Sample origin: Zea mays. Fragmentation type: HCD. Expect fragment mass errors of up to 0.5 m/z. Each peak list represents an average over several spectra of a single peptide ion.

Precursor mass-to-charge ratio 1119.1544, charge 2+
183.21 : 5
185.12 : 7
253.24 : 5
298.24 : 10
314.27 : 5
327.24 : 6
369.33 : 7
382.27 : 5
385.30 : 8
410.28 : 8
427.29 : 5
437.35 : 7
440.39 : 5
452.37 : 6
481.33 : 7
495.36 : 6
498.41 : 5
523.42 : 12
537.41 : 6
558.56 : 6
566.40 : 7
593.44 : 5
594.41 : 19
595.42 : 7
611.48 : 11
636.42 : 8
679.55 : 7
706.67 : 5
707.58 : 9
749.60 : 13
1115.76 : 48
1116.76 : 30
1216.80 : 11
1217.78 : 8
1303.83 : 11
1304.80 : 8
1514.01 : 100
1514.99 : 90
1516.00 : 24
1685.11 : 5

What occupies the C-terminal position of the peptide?
Arginine (R)

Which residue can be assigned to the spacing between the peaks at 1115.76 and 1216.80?
The gap comes to 101.04. The residue that fits is threonine (T), residue mass 101.05.

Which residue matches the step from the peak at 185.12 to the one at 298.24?
For a gap of 113.12, the match is leucine or isoleucine (L/I), with residue mass 113.08.

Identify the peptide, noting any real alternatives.
1) ALLAANGLPLSTPPTAPAPVPLR - 99%

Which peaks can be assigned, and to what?
m/z 185.12: b2+
m/z 298.24: b3+
m/z 369.33: b4+
m/z 385.30: y3+
m/z 440.39: b5+
m/z 537.41: b6-NH3+
m/z 558.56: y11++
m/z 593.44: b7-H2O+
m/z 594.41: b7-NH3+
m/z 595.42: b7-NH3+ isotope
m/z 611.48: b7+
m/z 706.67: b8-H2O+
m/z 707.58: b8-NH3+
m/z 749.60: y7+
m/z 1115.76: y11+
m/z 1116.76: y11+ isotope
m/z 1216.80: y12+
m/z 1217.78: y12+ isotope
m/z 1303.83: y13+
m/z 1304.80: y13+ isotope
m/z 1514.01: y15+
m/z 1514.99: y15+ isotope

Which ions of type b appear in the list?
b2, b3, b4, b5 and b7.